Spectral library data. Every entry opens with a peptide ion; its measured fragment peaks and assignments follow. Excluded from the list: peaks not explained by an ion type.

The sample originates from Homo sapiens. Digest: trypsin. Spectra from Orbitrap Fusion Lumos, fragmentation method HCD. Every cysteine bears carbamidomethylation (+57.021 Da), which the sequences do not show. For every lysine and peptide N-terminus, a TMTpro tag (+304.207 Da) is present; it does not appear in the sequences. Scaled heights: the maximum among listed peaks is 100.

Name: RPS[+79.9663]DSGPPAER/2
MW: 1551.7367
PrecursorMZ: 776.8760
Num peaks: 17
112.087 3 imm. R-NH3
175.119 24 y1
304.161 2 y2
305.214 4 tag ion
461.316 16 b1
492.266 2 b7-H3PO4 2+
569.304 6 y5
576.310 2 b9-H3PO4 2+
626.326 4 y6
627.390 3 b3-H3PO4
640.832 3 b10-H3PO4 2+
713.358 34 y7
727.887 100 parent-H3PO4 2+
742.417 16 b4-H3PO4
828.383 2 y8
994.459 19 y10-H3PO4
1280.653 5 b10-H3PO4
Match probability: 99%

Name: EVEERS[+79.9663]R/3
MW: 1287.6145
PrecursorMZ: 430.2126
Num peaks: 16
112.087 25 imm. R-NH3
158.092 8 y1-NH3
175.119 67 y1
200.624 37 y3-H3PO4 2+
244.140 37 y2-H3PO4
265.146 64 y4-H3PO4 2+
305.214 38 tag ion
329.667 5 y5-H3PO4 2+
379.201 23 y6-H3PO4 2+
400.242 10 y3-H3PO4
406.262 23 a1
434.257 100 b1
505.330 9 a2
529.284 7 y4-H3PO4
533.325 19 b2
662.368 13 b3
Match probability: 99%

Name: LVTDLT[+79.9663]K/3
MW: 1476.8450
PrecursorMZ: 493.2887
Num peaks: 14
305.214 55 tag ion
324.224 5 y3-H3PO4 2+
390.304 18 a1
418.299 100 b1
451.320 49 y1
489.372 8 a2
517.367 45 b2
534.357 47 y2-H3PO4
600.404 31 b3-H2O
618.414 15 b3
647.441 10 y3-H3PO4
715.430 5 b4-H2O
733.441 61 b4
762.466 6 y4-H3PO4
Match probability: 99%

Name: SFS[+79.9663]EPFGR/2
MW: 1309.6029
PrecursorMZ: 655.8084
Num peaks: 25
112.087 4 imm. R-NH3
120.081 8 imm. F
157.108 3 y1-H2O
158.092 9 y1-NH3
175.119 25 y1
215.114 6 y2-NH3
232.140 7 y2
302.150 5 internal PFG
305.215 21 tag ion
362.182 6 y3-NH3
379.209 3 y3
392.247 12 b1
458.251 4 y4-H2O
459.235 20 y4-NH3
476.262 91 y4
511.320 4 a2
539.315 5 b2
587.293 7 y5-H2O
605.304 9 y5
606.820 100 parent-H3PO4 2+
608.336 14 b3-H3PO4
674.325 7 y6-H3PO4
737.379 47 b4-H3PO4
821.394 9 y7-H3PO4
981.500 3 b6-H3PO4
Match probability: 99%